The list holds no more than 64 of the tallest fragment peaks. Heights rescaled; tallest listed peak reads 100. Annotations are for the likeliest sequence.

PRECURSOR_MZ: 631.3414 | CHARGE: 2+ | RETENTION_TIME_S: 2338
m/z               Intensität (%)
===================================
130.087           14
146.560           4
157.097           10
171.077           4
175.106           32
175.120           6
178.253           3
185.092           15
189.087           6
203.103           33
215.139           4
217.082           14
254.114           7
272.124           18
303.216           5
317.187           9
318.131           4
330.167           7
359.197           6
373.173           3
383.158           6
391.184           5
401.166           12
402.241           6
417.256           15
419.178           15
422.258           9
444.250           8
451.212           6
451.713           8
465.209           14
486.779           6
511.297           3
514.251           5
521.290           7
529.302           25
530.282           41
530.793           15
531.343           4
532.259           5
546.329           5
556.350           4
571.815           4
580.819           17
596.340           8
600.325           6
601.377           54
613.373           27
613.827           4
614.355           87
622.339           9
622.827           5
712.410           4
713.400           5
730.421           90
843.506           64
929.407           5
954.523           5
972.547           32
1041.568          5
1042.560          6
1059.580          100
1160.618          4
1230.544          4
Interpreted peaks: {"y1+": 175.120, "y2+": 303.216, "y3+": 417.256, "y5+": 601.377, "y6+": 730.421, "y7+": 843.506, "y7++": 422.258, "y8+": 972.547, "y8++": 486.779, "y9+": 1059.580, "y10+": 1160.618, "y10++": 580.819, "b2+": 203.103, "b4+": 419.178, "b5+": 532.259, "y6-H2O+": 712.410, "y6-NH3+": 713.400, "y9-H2O+": 1041.568, "y9-NH3+": 1042.560, "y9-H2O++": 521.290, "y10-H2O++": 571.815, "b2-H2O+": 185.092, "b3-H2O+": 272.124, "b4-H2O+": 401.166, "b5-H2O+": 514.251, "a2+": 175.106, "a4+": 391.184, "parent-H2O++": 622.339, "parent-NH3++": 622.827, "TS-H2O internal": 171.077, "TS internal": 189.087, "SE internal": 217.082, "TSE internal": 318.131, "SEL internal": 330.167}
Interpretation: TTSELEAINKR (0.99)
Modified residues: none
Elemental formula: C52H92N16O20
Monoisotopic mass: 1260.6674 Da
Explained intensity: 64%
Protein: Structural maintenance of chromosomes protein 3 (SMC3, Q9UQE7)
Organism: Homo sapiens
Neutral mass: 1260.668 Da

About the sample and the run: In terms of species, the sample is from Homo sapiens. Sample preparation did not include digestion with a protease. These are HCD spectra.